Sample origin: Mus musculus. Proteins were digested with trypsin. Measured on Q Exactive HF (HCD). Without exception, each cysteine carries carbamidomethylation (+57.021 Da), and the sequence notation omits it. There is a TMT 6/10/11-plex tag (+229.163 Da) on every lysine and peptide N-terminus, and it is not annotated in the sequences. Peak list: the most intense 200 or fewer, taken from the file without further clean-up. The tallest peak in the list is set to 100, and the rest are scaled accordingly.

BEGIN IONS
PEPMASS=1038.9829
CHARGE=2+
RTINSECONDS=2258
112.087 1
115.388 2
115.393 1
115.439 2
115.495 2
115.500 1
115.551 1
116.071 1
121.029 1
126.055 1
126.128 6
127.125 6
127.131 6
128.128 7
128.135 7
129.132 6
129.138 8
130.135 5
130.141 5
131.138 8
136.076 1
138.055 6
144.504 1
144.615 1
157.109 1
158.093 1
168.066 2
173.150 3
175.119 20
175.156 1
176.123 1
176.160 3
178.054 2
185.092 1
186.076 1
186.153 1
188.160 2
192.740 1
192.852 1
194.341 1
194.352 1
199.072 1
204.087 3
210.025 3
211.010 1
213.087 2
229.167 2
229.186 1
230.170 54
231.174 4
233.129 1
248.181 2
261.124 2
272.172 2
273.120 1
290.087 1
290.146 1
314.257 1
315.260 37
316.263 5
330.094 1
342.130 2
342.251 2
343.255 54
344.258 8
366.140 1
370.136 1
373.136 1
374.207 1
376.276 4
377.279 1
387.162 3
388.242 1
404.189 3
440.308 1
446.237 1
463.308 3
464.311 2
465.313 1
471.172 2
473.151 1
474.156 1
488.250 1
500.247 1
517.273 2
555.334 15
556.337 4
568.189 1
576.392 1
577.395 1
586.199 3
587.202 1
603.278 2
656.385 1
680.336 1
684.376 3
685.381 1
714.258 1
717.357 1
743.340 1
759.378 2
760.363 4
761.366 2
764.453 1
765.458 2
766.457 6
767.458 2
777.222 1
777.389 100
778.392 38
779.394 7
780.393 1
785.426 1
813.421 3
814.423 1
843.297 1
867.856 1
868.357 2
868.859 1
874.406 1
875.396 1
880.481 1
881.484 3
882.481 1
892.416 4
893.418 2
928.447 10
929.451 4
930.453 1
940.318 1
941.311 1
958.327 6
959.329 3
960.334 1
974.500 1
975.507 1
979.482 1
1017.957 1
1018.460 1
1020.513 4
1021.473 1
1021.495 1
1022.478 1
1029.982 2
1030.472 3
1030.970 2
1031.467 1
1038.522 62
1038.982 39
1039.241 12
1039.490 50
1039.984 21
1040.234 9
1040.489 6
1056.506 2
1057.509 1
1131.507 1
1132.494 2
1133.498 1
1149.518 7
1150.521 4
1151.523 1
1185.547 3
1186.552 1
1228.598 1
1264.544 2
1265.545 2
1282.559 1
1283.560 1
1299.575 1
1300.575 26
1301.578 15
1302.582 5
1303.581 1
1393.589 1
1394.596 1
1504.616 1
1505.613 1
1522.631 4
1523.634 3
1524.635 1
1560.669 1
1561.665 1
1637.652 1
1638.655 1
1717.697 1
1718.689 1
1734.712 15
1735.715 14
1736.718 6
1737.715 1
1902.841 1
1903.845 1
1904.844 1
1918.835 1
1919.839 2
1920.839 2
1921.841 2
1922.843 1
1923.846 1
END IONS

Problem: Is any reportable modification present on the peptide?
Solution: No.

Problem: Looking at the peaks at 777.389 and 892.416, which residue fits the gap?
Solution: The spacing comes out at 115.027. That corresponds to aspartate (D), residue mass 115.027.

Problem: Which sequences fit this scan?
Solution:
1. IPDEEDQEDPYLNDR: firm

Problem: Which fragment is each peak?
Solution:
112.087 → imm. R-NH3
126.128 → reporter
127.125 → reporter
127.131 → reporter
128.128 → reporter
128.135 → reporter
129.132 → reporter
129.138 → reporter
130.135 → reporter
130.141 → reporter
131.138 → reporter
136.076 → imm. Y
157.109 → y1-H2O+
158.093 → y1-NH3+
175.119 → y1+
176.123 → y1+ isotope
185.092 → internal-PD-CO
213.087 → internal-PD
230.170 → intact tag
231.174 → intact tag isotope
233.129 → internal-PY-CO
261.124 → internal-PY
273.120 → y2-NH3+
290.146 → y2+
315.260 → a1+
316.263 → a1+ isotope
342.130 → internal-PDE
343.255 → b1+
344.258 → b1+ isotope
373.136 → internal-EDQ
374.207 → internal-PYL
387.162 → y3-NH3+
404.189 → y3+
440.308 → b2+
471.172 → internal-PDEE
488.250 → internal-PYLN
500.247 → y4-NH3+
517.273 → y4+
555.334 → b3+
556.337 → b3+ isotope
586.199 → internal-PDEED
587.202 → internal-PDEED isotope
603.278 → internal-PYLND
656.385 → a4+
680.336 → y5+
684.376 → b4+
685.381 → b4+ isotope
714.258 → internal-PDEEDQ
759.378 → y6-H2O+
760.363 → y6-NH3+
761.366 → y6-NH3+ isotope
777.389 → y6+
778.392 → y6+ isotope
779.394 → y6+ 2nd isotope
780.393 → y6+ 3rd isotope
785.426 → a5+
813.421 → b5+
814.423 → b5+ isotope
867.856 → y14++
868.357 → y14++ isotope
868.859 → y14++ 2nd isotope
874.406 → y7-H2O+
875.396 → y7-NH3+
892.416 → y7+
893.418 → y7+ isotope
928.447 → b6+
929.451 → b6+ isotope
930.453 → b6+ 2nd isotope
1029.982 → parent-H2O++
1030.472 → parent-NH3++
1030.970 → parent-NH3++ isotope
1031.467 → parent-NH3++ 2nd isotope
1038.982 → parent++
1039.490 → parent++ isotope
1039.984 → parent++ 2nd isotope
1040.489 → parent++ 3rd isotope
1056.506 → b7+
1057.509 → b7+ isotope
1131.507 → y9-H2O+
1132.494 → y9-NH3+
1133.498 → y9-NH3+ isotope
1149.518 → y9+
1150.521 → y9+ isotope
1151.523 → y9+ 2nd isotope
1185.547 → b8+
1186.552 → b8+ isotope
1264.544 → y10+
1265.545 → y10+ isotope
1282.559 → b9-H2O+
1283.560 → b9-H2O+ isotope
1300.575 → b9+
1301.578 → b9+ isotope
1302.582 → b9+ 2nd isotope
1303.581 → b9+ 3rd isotope
1393.589 → y11+
1394.596 → y11+ isotope
1504.616 → y12-H2O+
1505.613 → y12-H2O+ isotope
1522.631 → y12+
1523.634 → y12+ isotope
1524.635 → y12+ 2nd isotope
1637.652 → y13+
1638.655 → y13+ isotope
1717.697 → y14-NH3+
1718.689 → y14-NH3+ isotope
1734.712 → y14+
1735.715 → y14+ isotope
1736.718 → y14+ 2nd isotope
1737.715 → y14+ 3rd isotope
1902.841 → b14+
1903.845 → b14+ isotope
1904.844 → b14+ 2nd isotope

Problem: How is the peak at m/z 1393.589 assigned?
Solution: m/z 1393.589 is labelled y11+, which refers to the last 11 residues (EDQEDPYLNDR), charge 1+.